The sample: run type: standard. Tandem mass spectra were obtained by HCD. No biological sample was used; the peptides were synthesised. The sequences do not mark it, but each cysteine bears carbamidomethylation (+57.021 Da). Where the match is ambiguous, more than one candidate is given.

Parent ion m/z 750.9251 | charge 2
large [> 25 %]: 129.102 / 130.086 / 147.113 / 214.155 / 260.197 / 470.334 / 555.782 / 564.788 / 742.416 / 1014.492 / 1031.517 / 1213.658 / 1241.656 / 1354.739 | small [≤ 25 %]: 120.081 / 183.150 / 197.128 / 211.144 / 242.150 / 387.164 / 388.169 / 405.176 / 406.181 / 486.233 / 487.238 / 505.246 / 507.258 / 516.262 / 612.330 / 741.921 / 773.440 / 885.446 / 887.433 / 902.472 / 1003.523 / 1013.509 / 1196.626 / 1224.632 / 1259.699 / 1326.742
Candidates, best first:
1. QIFLRDEEPLLK [0.99]
Mods: none; Theoretical neutral mass: 1499.8348 Da; Matched intensity: 86%; Bond coverage: 6 of 11; Measured neutral mass: 1499.836 Da
Explained peaks: 147.113: y1+, 260.197: y2+, 470.334: y4+, 1259.699: y10+, 242.150: b2+, 902.472: b7+, 1031.517: b8+, 516.262: b8++, 564.788: b9++, 1241.656: b10+, 1354.739: b11+, 129.102: y1-H2O+, 130.086: y1-NH3+, 885.446: b7-NH3+, 1013.509: b8-H2O+, 1014.492: b8-NH3+, 507.258: b8-H2O++, 555.782: b9-H2O++, 1224.632: b10-NH3+, 612.330: b10-H2O++, 214.155: a2+, 1003.523: a8+, 1213.658: a10+, 1326.742: a11+, 741.921: parent-H2O++, 742.416: parent-NH3++, 183.150: PL-CO internal, 211.144: PL internal, 120.081: Imm-F